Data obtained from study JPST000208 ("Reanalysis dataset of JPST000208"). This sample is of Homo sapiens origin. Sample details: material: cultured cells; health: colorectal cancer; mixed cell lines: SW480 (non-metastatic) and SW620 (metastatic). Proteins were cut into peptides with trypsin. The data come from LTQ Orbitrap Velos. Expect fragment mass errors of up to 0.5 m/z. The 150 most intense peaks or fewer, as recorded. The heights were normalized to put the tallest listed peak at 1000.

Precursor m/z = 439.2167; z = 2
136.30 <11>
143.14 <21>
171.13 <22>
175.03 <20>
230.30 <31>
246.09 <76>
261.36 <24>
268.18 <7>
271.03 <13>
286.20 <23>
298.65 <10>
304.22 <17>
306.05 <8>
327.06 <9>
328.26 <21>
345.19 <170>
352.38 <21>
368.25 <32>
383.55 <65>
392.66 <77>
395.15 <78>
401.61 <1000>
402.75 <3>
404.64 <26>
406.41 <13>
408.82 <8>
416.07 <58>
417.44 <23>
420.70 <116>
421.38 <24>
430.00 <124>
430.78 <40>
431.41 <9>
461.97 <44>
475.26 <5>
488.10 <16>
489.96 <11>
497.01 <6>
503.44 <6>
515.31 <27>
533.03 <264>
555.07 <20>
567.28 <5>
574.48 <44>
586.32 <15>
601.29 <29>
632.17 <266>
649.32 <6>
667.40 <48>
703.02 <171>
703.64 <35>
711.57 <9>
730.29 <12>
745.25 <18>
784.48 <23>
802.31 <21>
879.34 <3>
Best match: DTSASAVAVG 0.99
PTMs: none
Calculated mass: 876.4189 Da
Precursor error: -0.0 ppm
Backbone bonds with an ion: 5 of 9
Precursor neutral mass: 876.419 Da
Specificity: one end was not made by the enzyme
Residues whose order the peaks leave open: D1-S5
Explained peaks:
246.09: y(3)
345.19: y(4)
416.07: y(5)
430.00: precursor-H2O++
461.97: b(5)
533.03: b(6)
632.17: b(7)
703.02: b(8)
802.31: b(9)